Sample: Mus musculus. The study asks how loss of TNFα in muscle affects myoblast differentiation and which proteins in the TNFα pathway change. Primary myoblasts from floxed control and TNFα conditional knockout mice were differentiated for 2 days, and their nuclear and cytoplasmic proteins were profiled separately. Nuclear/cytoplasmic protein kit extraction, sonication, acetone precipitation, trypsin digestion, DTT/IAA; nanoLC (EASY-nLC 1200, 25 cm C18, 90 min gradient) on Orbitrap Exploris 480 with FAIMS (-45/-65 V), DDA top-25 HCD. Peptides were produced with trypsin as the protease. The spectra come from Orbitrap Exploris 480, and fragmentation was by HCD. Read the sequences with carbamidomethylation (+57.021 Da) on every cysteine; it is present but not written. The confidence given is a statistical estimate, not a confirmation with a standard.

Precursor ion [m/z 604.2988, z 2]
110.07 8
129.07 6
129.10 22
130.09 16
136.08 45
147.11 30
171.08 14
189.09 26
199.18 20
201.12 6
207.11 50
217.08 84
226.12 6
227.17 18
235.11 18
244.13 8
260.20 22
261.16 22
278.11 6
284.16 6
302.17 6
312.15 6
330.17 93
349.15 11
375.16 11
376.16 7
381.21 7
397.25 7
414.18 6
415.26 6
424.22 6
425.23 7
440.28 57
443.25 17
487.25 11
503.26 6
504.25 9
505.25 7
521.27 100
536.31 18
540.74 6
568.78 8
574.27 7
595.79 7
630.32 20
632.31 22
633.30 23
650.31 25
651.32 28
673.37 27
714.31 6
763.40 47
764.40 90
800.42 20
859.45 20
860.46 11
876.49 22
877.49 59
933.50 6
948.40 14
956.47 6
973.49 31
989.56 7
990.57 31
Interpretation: AYNWHFELK (99%)
Modified residues: none
Molecular formula: C59H78N14O14
Calculated monoisotopic mass: 1206.5822 Da
Intensity explained: 27%
Bond coverage: 7 of 8
Measured neutral mass: 1206.583 Da
Residues whose order the peaks leave open: F6-E7
Ions assigned:
110.07 8 imm(H)
129.07 6 unassigned
129.10 22 y1-H2O
130.09 16 y1-NH3
136.08 45 imm(Y)
147.11 30 y1
171.08 14 unassigned
189.09 26 unassigned
199.18 20 unassigned
201.12 6 unassigned
207.11 50 a2
217.08 84 unassigned
226.12 6 unassigned
227.17 18 unassigned
235.11 18 b2
244.13 8 unassigned
260.20 22 y2
261.16 22 unassigned
278.11 6 unassigned
284.16 6 unassigned
302.17 6 unassigned
312.15 6 unassigned
330.17 93 unassigned
349.15 11 b3
375.16 11 unassigned
376.16 7 unassigned
381.21 7 unassigned
397.25 7 unassigned
414.18 6 internal-HFE
415.26 6 unassigned
424.22 6 unassigned
425.23 7 unassigned
440.28 57 unassigned
443.25 17 unassigned
487.25 11 y7^2+
503.26 6 unassigned
504.25 9 unassigned
505.25 7 unassigned
521.27 100 unassigned
536.31 18 y4
540.74 6 unassigned
568.78 8 y8^2+
574.27 7 unassigned
595.79 7 precursor-NH3^2+
630.32 20 unassigned
632.31 22 unassigned
633.30 23 unassigned
650.31 25 unassigned
651.32 28 unassigned
673.37 27 y5
714.31 6 unassigned
763.40 47 unassigned
764.40 90 unassigned
800.42 20 unassigned
859.45 20 y6
860.46 11 unassigned
876.49 22 unassigned
877.49 59 unassigned
933.50 6 unassigned
948.40 14 b7
956.47 6 y7-NH3
973.49 31 y7
989.56 7 unassigned
990.57 31 unassigned